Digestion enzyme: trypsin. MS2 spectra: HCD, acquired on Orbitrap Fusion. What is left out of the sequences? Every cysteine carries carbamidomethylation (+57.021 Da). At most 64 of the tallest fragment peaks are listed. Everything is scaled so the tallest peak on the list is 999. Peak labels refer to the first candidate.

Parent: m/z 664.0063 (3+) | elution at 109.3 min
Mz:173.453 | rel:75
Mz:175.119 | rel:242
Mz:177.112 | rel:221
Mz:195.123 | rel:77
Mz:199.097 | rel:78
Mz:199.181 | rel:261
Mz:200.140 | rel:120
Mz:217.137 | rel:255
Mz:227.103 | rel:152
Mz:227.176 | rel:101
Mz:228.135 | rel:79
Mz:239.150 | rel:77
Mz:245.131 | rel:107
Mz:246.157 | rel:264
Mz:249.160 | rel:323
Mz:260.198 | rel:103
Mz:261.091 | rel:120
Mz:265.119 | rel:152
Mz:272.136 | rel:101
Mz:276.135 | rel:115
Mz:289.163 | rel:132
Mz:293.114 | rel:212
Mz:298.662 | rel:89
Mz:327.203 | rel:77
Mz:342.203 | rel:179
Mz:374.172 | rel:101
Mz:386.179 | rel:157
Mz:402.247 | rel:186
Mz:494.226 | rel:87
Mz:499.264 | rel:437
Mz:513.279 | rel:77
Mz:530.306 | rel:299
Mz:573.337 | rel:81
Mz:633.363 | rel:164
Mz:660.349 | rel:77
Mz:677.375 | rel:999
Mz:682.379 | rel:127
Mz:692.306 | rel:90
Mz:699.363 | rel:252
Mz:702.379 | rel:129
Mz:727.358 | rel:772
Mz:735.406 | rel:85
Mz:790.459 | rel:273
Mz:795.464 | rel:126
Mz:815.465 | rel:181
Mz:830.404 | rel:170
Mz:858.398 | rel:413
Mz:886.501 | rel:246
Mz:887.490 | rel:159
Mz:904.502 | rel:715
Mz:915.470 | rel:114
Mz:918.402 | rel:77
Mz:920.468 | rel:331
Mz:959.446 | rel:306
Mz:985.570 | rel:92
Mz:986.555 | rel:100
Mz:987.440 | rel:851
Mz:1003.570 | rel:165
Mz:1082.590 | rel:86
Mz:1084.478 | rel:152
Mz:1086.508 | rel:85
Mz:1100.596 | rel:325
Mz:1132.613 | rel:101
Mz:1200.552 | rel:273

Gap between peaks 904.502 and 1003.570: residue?
A residue mass of 99.068, that of valine (V), matches the observed gap of 99.068.

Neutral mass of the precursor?
Result 1988.997 Da; calc: (m/z − 1.00728) × 3.

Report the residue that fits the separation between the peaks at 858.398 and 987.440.
The difference is 129.042, which corresponds to glutamate (E), residue mass 129.043.

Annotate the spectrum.
175.119  y1
289.163  y2
402.247  y3
530.306  y4
677.375  y5
790.459  y6
904.502  y7
1003.570  y8
1132.613  y9
386.179  b3
499.264  b4
298.662  b5(2+)
727.358  b6
858.398  b7
987.440  b8
494.226  b8(2+)
1086.508  b9
1200.552  b10
272.136  y2-NH3
513.279  y4-NH3
660.349  y5-NH3
699.363  a6
830.404  a7
959.446  a8
200.140  internal NI-CO
228.135  internal NI
261.091  internal ME
276.135  internal FQ
327.203  internal VNI

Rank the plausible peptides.
NRDLPMMEVNIFQLNR
Confidence: 99%
Close rivals: -
Probable co-eluting peptide: LIDVALEIVDAR, charge 2, m/z 663.89; its peaks: b2 227.176, y2 246.157, b3 342.203, y5 573.337, y6 702.379, y7 815.465, y8 886.501, y9 985.570, y10 1100.596